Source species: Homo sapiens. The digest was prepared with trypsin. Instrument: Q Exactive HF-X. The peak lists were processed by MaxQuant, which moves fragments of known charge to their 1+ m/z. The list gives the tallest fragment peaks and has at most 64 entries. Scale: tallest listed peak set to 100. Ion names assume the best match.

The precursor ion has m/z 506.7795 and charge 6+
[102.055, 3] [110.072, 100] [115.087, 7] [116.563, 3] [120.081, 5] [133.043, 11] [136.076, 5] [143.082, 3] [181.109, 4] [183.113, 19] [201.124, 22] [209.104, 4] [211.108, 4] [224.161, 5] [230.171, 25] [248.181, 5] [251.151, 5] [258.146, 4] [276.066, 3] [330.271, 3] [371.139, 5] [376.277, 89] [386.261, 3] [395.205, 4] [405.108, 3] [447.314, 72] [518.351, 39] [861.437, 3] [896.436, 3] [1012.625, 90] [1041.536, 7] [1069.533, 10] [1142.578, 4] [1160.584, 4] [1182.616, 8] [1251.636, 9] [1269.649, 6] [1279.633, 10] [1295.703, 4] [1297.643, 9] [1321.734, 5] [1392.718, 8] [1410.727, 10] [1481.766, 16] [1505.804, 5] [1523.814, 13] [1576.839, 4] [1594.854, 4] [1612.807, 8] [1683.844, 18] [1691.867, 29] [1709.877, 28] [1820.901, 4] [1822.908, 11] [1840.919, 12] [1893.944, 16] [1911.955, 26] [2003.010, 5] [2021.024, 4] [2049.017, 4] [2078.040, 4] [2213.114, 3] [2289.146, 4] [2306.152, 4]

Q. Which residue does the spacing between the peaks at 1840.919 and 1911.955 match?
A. The residue mass of alanine (A) is 71.037, which matches the gap of 71.036.

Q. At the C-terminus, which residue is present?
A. That is lysine (K).

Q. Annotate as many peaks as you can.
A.
y1 +K[TMT6plex] 376.28
y2 +A 447.31
y2++ 224.16
y3 +A 518.35
b8 1160.58
b9 +H 1297.64
b10 +L 1410.73
b11 +L 1523.81
b12 +A 1594.85
b13 +D 1709.88
b14 +M 1840.92
b15 +A 1911.96
b16 +H 2049.02
b19 +ISG 2306.15
b2-H2O 211.11
b3-H2O 371.14
b8-H2O 1142.58
b9-H2O 1279.63
b10-H2O 1392.72
b11-H2O 1505.80
b12-H2O 1576.84
b13-H2O 1691.87
b14-H2O 1822.91
b15-H2O 1893.94
b19-NH3 2289.15
a1 102.06
a2 201.12
a9 1269.65
a16 2021.02
internal-AA-CO 115.09
internal-AA 143.08
internal-AH-CO 181.11
internal-AH 209.10
internal-HL 251.15
internal-ISG 258.15
internal-C[Carbamidomethyl]D 276.07
internal-HISG 395.21
internal-C[Carbamidomethyl]DE 405.11
imm(H) 110.07
imm(C(cam)) 133.04
tag ion 230.17

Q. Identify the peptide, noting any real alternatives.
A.
* EVC[Carbamidomethyl]DEVK[TMT6plex]AHLLADMAHISGLVAAK[TMT6plex] (confidence 0.99)